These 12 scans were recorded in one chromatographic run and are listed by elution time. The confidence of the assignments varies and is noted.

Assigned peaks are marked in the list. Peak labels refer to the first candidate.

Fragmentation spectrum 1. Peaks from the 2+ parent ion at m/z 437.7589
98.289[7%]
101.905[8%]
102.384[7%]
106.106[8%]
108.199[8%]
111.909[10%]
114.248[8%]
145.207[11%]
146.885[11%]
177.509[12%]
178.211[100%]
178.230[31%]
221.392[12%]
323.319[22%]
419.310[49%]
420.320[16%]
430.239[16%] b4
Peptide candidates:
1) SSVRVAQK (0.25)

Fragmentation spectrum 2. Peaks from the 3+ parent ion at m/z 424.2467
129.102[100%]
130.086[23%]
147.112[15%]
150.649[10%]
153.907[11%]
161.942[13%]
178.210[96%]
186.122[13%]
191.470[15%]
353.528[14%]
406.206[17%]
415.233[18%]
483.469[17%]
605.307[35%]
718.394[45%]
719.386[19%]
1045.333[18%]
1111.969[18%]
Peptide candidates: unidentified

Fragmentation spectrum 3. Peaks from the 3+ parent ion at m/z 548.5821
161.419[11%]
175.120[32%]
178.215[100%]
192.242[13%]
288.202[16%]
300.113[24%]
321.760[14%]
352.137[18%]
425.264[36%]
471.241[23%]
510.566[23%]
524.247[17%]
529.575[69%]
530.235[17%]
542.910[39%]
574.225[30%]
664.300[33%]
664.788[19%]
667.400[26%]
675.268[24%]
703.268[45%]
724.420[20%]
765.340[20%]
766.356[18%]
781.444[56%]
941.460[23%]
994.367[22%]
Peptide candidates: no peptide assigned

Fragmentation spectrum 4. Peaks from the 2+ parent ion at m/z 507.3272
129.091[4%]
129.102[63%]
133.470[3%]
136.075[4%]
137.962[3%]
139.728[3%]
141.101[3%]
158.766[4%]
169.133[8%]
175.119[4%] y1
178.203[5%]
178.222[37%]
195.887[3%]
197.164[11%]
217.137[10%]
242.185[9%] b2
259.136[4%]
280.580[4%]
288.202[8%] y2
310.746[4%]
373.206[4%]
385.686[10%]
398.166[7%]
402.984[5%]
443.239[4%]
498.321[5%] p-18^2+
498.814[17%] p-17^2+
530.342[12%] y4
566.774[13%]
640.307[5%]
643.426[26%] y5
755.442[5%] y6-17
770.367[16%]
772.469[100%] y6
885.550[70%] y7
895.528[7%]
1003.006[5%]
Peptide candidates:
1) KLEIKNLR (0.95)
Bonds covered: 6 of 7
Taxon: Homo sapiens
Order taken from the database: K5-N6

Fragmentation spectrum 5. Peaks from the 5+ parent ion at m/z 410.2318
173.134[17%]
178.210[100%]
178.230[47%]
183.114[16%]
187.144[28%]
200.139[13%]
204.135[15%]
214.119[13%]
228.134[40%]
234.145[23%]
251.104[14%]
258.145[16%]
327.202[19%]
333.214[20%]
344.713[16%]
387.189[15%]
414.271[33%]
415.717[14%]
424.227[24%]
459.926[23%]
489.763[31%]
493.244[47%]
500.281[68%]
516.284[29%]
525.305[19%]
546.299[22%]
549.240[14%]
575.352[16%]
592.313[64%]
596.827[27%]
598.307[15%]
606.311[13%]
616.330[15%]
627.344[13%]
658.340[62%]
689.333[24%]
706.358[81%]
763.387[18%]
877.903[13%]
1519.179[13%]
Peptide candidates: none found

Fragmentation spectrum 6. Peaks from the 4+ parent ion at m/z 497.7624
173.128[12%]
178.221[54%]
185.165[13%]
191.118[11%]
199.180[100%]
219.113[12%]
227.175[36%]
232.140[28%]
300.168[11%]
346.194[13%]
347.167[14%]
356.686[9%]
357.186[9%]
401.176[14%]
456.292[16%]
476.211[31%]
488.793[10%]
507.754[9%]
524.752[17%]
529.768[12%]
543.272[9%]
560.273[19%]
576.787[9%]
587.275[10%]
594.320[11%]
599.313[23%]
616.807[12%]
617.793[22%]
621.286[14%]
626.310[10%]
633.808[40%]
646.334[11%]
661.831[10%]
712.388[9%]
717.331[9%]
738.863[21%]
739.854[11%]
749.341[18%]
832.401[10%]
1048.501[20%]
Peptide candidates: no confident match

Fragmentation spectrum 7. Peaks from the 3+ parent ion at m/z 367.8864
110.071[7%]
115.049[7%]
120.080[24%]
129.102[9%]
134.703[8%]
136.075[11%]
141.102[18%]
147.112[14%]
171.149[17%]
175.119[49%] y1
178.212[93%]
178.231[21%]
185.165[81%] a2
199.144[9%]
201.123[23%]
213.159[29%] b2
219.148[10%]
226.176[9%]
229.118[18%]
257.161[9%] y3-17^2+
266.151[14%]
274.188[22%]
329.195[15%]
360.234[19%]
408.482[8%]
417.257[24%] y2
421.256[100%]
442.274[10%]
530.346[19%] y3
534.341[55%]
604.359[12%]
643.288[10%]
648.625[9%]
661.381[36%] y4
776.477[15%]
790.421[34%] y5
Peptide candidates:
1) IVVEMIK[+114.0429]R (0.95)
Bonds covered: 6 of 7
Taxon: Homo sapiens
Order taken from the database: I1-V2

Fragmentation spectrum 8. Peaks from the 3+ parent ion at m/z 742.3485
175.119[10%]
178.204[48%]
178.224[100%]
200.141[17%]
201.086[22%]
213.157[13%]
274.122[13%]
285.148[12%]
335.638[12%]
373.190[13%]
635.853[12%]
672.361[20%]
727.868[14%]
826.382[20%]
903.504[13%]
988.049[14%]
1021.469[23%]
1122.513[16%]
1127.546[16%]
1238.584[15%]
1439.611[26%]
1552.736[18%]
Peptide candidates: no reliable match

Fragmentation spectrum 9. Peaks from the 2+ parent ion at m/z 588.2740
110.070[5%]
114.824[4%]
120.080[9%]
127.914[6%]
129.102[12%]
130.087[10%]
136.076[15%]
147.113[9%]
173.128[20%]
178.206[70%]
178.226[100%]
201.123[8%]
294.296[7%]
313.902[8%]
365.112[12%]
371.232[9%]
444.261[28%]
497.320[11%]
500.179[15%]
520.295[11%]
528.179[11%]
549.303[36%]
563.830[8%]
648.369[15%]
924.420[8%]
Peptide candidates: unknown

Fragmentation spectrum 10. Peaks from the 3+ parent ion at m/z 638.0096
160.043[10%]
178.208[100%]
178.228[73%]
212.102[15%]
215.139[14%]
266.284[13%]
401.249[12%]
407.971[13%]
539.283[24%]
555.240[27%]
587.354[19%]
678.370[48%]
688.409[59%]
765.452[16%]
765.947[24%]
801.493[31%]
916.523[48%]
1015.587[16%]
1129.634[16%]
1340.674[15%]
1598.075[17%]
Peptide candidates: unknown

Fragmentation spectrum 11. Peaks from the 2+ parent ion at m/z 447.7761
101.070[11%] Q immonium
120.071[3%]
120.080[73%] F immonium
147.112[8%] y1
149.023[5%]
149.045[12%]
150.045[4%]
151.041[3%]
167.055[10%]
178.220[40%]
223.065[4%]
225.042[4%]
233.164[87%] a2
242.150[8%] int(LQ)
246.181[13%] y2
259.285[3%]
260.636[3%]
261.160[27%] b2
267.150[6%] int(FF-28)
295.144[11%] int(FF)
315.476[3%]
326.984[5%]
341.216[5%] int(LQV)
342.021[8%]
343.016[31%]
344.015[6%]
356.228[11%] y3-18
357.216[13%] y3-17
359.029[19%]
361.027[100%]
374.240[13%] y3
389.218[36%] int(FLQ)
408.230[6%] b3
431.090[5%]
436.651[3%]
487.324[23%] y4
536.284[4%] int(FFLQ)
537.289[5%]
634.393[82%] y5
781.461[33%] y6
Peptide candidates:
1) LFFLQVK (0.95)
Bonds covered: 6 of 6
Order taken from the database: none

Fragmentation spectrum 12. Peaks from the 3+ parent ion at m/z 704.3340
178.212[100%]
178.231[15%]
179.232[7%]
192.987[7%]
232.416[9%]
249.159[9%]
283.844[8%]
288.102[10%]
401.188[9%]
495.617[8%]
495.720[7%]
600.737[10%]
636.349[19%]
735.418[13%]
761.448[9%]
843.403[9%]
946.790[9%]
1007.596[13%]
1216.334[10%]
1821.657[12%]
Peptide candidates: unknown

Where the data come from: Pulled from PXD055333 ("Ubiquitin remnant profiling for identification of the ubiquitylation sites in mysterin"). Sample origin: Homo sapiens. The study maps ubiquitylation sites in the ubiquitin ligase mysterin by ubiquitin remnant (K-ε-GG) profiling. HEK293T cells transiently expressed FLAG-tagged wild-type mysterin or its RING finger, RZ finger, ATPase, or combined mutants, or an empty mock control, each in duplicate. The sample: strain: HEK293T; material: cells; genotype: mysterin wild type overexpression; extract: K-ε-GG ubiquitin remnant peptide enrichment. Peptides were produced with trypsin as the protease. Which instrument and fragmentation? Orbitrap Fusion Lumos and HCD.